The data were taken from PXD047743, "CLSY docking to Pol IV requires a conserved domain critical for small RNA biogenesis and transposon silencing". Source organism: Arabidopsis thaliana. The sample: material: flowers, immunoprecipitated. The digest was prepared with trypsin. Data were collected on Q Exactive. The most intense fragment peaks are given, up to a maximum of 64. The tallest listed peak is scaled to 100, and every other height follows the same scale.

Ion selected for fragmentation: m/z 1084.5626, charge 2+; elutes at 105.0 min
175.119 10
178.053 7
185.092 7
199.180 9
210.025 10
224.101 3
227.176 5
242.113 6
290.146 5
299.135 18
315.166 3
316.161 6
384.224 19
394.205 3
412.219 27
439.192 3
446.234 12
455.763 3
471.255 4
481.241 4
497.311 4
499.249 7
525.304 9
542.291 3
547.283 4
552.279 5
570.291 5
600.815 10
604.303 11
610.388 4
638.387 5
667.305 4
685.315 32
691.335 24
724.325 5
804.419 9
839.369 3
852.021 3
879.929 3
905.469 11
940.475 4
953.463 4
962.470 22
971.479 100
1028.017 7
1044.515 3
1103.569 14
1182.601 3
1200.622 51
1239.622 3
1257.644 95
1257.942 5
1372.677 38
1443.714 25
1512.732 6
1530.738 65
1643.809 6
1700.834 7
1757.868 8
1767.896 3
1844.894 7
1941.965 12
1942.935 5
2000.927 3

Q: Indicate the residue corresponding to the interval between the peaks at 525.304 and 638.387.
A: gap=113.083; residue=leucine or isoleucine (L/I); residue mass=113.084

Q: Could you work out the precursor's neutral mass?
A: 2167.111 Da, i.e. (m/z − 1.00728) × 2.

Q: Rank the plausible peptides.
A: LLPSGGISADGPPTTLSGTGVDR
Estimated probability: 99%

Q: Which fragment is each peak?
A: 175.119 -> y1 | 185.092 -> int PS | 199.180 -> a2 | 224.101 -> int PSG-H2O | 227.176 -> b2 | 242.113 -> int PSG | 290.146 -> y2 | 299.135 -> int PSGG | 315.166 -> int SGGI | 412.219 -> int PSGGI | 446.234 -> y4 | 497.311 -> a6 | 499.249 -> int PSGGIS | 525.304 -> b6 | 547.283 -> y5 | 600.815 -> y12(2+) | 604.303 -> y6 | 610.388 -> a7 | 638.387 -> b7 | 691.335 -> y7 | 804.419 -> y8 | 905.469 -> y9 | 962.470 -> y21-H2O(2+) | 971.479 -> y21(2+) | 1028.017 -> y22(2+) | 1103.569 -> y11 | 1182.601 -> y12-H2O | 1200.622 -> y12 | 1239.622 -> y13-H2O | 1257.644 -> y13 | 1372.677 -> y14 | 1443.714 -> y15 | 1512.732 -> y16-H2O | 1530.738 -> y16 | 1643.809 -> y17 | 1700.834 -> y18 | 1757.868 -> y19 | 1844.894 -> y20 | 1941.965 -> y21

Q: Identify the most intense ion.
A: At m/z 971.479 the ion is y21(2+), which denotes the last 21 residues (PSGGISADGPPTTLSGTGVDR), charge 2+.

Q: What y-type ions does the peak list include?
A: y1, y2, y4, y5, y6, y7, y8, y9, y11, y12, y13, y14, y15, y16, y17, y18, y19, y20, y21 and y22.

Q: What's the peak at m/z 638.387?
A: m/z 638.387, ion b7, the first 7 residues (LLPSGGI), charge 1+.